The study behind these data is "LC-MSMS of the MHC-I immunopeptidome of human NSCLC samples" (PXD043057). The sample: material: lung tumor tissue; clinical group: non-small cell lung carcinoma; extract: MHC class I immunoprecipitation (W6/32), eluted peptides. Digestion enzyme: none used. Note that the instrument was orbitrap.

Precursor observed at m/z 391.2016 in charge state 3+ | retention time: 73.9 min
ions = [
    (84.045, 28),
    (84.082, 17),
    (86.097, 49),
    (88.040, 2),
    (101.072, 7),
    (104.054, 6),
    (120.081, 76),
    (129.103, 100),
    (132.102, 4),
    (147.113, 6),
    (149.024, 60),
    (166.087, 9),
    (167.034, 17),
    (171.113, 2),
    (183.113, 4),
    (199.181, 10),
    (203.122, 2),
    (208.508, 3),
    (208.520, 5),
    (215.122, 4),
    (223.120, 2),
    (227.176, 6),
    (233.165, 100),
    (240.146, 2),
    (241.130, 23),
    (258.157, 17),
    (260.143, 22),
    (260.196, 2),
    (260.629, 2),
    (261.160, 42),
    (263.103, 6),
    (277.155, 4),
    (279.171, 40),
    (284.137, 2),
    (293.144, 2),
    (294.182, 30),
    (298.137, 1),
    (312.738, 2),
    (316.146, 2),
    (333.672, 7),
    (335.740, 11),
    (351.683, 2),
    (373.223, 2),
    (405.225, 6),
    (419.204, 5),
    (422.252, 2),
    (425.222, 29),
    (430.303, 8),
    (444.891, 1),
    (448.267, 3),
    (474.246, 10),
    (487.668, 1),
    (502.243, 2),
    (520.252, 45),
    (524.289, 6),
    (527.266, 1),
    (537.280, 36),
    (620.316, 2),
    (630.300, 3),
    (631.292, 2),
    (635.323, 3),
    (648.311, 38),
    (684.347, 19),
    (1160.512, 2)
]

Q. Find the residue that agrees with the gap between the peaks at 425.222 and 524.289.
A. The gap equals 99.067 and corresponds to valine (V), which has a residue mass of 99.068.

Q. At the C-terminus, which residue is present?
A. Residue: phenylalanine (F).

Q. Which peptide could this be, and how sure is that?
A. TRFDQVMKF (almost certain, 99%)

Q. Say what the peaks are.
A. y1+ +F = 166.09, y2+ +K = 294.18, y3+ +M = 425.22, y4+ +V = 524.29, b2+ +TR = 258.16, b3+ +F = 405.23, b4+ +D = 520.25, b4++ = 260.63, b5+ +Q = 648.31, y2-NH3+ = 277.16, y5-NH3+ = 635.32, y8-NH3++ = 527.27, b2-H2O+ = 240.15, b2-NH3+ = 241.13, b4-H2O+ = 502.24, b5-H2O+ = 630.30, b5-NH3++ = 316.15, a5+ = 620.32, int(RFD) = 419.20, immonium Q-NH3 = 84.05, immonium K-NH3 = 84.08, immonium D = 88.04, immonium Q = 101.07, immonium M = 104.05, immonium F = 120.08